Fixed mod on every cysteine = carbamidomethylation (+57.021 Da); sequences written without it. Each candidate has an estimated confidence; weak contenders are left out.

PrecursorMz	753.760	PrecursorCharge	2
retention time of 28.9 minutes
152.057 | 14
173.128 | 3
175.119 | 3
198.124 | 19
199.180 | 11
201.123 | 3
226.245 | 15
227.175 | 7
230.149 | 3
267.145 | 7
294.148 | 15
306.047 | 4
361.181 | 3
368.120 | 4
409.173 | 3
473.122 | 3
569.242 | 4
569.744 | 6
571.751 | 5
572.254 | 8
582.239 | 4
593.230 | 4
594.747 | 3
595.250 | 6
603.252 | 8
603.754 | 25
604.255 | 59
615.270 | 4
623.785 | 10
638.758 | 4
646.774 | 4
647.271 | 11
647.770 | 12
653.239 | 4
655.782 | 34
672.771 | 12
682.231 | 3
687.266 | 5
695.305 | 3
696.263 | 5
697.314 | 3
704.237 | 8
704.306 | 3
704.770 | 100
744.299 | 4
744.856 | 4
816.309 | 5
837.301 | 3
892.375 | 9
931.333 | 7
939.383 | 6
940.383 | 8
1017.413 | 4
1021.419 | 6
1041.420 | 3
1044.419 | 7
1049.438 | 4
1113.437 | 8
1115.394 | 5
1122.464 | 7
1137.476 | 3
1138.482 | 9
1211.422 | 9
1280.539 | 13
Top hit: S(ph)KS(ph)LDEDYDM(ox)K
Certainty: very high, 99%
Monoisotopic mass: 1505.5034 Da | Bond coverage: 7 of 10 | Residues whose order the peaks leave open: S1-K2, D7-Y8, M10-K11
Annotation:
precursor-H3PO4^2: 704.77
b2-H3PO4: 198.12
y2: 294.15
y9: 1211.42
y9-H3PO4: 1113.44
y8: 1044.42
y7: 931.33
y6: 816.31
b9-H3PO4: 1115.39
y5: 687.27
b5-H3PO4: 593.23
y2-CH4SO: 230.15
y3: 409.17
b7-H3PO4: 837.30

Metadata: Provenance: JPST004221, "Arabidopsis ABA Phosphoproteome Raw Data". This sample is of Arabidopsis thaliana origin. The sample: strain: Col-0; genotype: wild type; material: shoot; treatment: abscisic acid (ABA); dose: 50 µM; time: 90 min; extract: phosphopeptide enrichment (HAMMOC). Proteolytic enzyme: trypsin. Peptides were fragmented with HCD and the spectra were recorded on Q Exactive.